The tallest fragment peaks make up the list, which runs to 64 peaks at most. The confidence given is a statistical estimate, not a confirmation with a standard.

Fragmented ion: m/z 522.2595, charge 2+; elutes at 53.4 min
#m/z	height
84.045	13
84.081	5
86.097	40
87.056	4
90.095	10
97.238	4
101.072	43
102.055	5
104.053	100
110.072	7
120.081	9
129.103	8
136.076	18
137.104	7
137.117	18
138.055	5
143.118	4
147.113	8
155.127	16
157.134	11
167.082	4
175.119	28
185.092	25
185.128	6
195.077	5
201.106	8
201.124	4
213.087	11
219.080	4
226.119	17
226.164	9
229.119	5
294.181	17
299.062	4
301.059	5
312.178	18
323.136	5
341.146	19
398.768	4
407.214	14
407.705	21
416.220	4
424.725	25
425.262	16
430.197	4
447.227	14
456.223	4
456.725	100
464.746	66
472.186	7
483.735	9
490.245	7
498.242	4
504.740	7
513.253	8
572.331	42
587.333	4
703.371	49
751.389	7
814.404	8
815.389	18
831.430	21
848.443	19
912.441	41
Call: DPQMFIHR
Match confidence: 99%
Mods: none | Molecular formula: C46H70N14O12S | Calculated monoisotopic mass: 1042.5018 Da | Explained intensity: 55% | Bond coverage: 7 of 7 | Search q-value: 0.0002 | Observed mass: 1042.504 Da | Order taken from the database: none
Ions assigned: 84.045 -> Imm-Q-NH3, 86.097 -> Imm-L/I, 101.072 -> Imm-Q, 104.053 -> Imm-M, 110.072 -> Imm-H, 120.081 -> Imm-F, 175.119 -> y(1), 185.092 -> a(2), 195.077 -> b(2)-H2O, 213.087 -> b(2), 226.119 -> internal PQ, 312.178 -> y(2), 323.136 -> b(3)-H2O, 341.146 -> b(3), 407.705 -> y(6)-NH3++, 416.220 -> y(6)++, 425.262 -> y(3), 464.746 -> y(7)++, 472.186 -> b(4), 513.253 -> p-H2O++, 572.331 -> y(4), 703.371 -> y(5), 814.404 -> y(6)-NH3, 831.430 -> y(6)

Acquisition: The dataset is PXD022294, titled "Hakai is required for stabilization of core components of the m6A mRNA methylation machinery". This sample is of Drosophila melanogaster origin. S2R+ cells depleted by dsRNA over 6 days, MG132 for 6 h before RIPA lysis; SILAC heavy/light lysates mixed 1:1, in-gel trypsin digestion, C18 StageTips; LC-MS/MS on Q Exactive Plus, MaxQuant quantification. Experimental condition: strain: S2R+; material: cells; silac mix: Hakai knockdown (heavy) vs lacZ control knockdown (light), forward. Digest: trypsin. Mass spectrometer: Q Exactive Plus. Fragmentation method: HCD.